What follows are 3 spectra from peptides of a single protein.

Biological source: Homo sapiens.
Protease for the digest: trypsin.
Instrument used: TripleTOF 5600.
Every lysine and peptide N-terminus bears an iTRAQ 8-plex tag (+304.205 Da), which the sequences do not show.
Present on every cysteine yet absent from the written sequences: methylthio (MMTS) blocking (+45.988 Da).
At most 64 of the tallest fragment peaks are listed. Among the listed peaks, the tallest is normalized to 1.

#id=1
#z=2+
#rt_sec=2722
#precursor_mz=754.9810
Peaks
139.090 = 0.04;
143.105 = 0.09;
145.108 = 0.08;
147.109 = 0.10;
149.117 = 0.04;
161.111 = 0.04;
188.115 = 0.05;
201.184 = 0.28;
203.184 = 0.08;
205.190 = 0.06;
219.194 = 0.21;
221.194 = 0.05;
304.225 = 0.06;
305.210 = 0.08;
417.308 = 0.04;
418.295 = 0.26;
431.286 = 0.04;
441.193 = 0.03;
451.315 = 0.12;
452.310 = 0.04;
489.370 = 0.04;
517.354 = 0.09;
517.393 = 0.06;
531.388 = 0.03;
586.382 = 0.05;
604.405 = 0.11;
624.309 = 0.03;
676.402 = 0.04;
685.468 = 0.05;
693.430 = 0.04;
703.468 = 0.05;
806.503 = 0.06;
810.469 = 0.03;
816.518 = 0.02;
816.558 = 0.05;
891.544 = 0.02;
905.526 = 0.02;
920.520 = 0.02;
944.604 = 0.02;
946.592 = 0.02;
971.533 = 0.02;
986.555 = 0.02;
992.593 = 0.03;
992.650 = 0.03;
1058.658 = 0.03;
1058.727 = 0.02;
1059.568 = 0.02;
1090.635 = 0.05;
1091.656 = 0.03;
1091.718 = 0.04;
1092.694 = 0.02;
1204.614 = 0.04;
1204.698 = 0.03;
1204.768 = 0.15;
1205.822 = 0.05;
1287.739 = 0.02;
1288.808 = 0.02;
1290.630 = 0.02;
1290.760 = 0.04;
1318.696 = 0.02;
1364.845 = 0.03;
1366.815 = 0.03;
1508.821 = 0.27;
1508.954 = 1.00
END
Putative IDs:
* LVSVLQNK, probability 0.99
Fragment ions: 305.210 [intact tag], 418.295 [b1], 451.315 [y1], 489.370 [a2], 586.382 [b3-H2O], 604.405 [b3], 676.402 [y3-NH3], 685.468 [b4-H2O], 693.430 [y3], 703.468 [b4], 806.503 [y4], 816.558 [b5], 944.604 [b6], 992.593 [y6], 1058.658 [b7], 1091.656 [y7], 1508.954 [precursor]

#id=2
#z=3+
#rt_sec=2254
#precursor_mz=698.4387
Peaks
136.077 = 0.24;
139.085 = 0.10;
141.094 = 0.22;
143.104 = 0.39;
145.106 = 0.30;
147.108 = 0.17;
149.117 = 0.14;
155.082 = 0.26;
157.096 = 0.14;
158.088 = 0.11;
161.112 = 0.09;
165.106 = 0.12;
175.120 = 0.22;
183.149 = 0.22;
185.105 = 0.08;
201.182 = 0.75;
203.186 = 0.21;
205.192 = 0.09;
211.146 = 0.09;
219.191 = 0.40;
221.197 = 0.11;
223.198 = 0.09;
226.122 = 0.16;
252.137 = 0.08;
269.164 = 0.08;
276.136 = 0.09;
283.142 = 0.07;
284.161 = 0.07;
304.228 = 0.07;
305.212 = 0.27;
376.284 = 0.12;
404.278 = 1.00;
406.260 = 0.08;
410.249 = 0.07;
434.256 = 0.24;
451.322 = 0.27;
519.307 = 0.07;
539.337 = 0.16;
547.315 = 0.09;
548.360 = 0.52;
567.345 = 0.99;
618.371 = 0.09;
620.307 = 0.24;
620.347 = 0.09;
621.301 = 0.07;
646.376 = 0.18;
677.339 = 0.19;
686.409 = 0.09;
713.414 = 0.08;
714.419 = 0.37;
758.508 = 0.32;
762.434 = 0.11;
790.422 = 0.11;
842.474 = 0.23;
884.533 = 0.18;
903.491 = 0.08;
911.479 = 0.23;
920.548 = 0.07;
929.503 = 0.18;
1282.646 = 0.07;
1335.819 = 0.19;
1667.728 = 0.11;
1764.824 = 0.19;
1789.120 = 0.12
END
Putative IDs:
* EADGILKPLPK, probability 0.99
Fragment ions: 305.212 [intact tag], 406.260 [a1], 434.256 [b1], 451.322 [y1], 548.360 [y2], 620.307 [b3], 677.339 [b4], 758.508 [y4], 762.434 [a5], 790.422 [b5], 1335.819 [b7]

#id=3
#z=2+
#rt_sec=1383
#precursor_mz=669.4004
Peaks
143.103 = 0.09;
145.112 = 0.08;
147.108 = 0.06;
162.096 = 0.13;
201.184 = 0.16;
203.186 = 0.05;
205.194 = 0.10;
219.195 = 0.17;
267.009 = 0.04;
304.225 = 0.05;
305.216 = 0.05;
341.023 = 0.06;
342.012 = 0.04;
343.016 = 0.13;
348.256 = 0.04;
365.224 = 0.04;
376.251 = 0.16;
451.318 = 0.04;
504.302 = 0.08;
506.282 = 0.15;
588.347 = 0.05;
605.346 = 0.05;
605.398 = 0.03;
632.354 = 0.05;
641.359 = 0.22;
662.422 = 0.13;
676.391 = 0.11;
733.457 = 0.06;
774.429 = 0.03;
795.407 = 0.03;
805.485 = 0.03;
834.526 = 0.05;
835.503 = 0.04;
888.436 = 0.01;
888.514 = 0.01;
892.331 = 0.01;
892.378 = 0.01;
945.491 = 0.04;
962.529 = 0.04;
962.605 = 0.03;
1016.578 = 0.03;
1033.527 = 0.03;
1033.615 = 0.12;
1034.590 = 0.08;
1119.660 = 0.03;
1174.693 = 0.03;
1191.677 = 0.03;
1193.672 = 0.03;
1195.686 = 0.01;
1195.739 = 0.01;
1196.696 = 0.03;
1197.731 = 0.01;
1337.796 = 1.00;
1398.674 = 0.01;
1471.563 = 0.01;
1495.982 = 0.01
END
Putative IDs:
* AQTAPNK, probability 0.98
Fragment ions: 348.256 [a1], 376.251 [b1], 451.318 [y1], 504.302 [b2], 605.346 [b3], 662.422 [y3], 676.391 [b4], 733.457 [y4], 1337.796 [precursor]

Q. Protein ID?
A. Alanine--tRNA ligase, cytoplasmic (AARS1, P49588).

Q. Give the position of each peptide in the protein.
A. EADGILKPLPK (225-235), LVSVLQNK (247-254), AQTAPNK (783-789).

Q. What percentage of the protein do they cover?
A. 26 of 968 residues covered (3%).